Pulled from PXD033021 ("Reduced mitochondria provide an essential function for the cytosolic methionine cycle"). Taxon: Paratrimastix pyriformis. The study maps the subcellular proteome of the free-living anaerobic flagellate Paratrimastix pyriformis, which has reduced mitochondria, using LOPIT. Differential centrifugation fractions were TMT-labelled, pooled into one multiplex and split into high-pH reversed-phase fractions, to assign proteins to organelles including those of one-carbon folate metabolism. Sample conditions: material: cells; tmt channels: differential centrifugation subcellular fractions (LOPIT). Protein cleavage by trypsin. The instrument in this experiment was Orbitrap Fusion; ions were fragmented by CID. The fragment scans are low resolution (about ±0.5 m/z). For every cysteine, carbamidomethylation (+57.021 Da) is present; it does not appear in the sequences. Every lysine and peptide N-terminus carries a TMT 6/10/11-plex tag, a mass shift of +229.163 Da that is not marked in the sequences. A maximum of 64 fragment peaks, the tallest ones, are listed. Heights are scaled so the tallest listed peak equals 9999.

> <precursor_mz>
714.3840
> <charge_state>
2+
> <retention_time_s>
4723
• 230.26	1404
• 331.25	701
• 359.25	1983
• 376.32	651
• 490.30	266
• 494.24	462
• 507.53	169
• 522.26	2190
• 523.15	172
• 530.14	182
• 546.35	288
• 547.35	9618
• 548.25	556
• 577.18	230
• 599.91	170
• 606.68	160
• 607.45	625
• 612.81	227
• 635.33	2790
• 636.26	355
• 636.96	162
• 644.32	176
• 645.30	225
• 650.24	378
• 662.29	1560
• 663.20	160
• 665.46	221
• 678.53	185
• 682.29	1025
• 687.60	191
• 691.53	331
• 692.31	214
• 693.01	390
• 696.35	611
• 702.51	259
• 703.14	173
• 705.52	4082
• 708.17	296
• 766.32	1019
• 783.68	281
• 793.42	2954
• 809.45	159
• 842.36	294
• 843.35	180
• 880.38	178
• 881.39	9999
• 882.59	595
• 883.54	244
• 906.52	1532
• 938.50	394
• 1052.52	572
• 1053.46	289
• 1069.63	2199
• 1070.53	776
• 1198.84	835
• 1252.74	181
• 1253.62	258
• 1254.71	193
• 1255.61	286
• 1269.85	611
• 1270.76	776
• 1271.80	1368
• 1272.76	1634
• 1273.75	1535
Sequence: Q(deam)YIMDGNK
ID confidence: confident, 99%
Modifications: deamidation on Q1 | Chemical formula: C57[13C]8H104N12[15N]2O19S | Intensity explained: 72% | Cleavages seen: 7 of 7 | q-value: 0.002 | Source protein: ERBB-3 BINDING PROTEIN 1 (PAPYR_8289, A0ABQ8UAZ9) | Protein positions: 271-278 | Order not fixed by the main ion series: none
Peak assignments: 331.25 = a1, 359.25 = b1, 376.32 = y1, 490.30 = y2, 494.24 = a2, 522.26 = b2, 523.15 = b2 iso1, 547.35 = y3, 548.25 = y3 iso1, 607.45 = a3, 635.33 = b3, 636.26 = b3 iso1, 644.32 = y4-H2O, 645.30 = y4-NH3, 662.29 = y4, 663.20 = y4 iso1, 705.52 = parent-H2O++, 766.32 = b4, 793.42 = y5, 881.39 = b5, 906.52 = y6, 938.50 = b6, 1069.63 = y7, 1070.53 = y7 iso1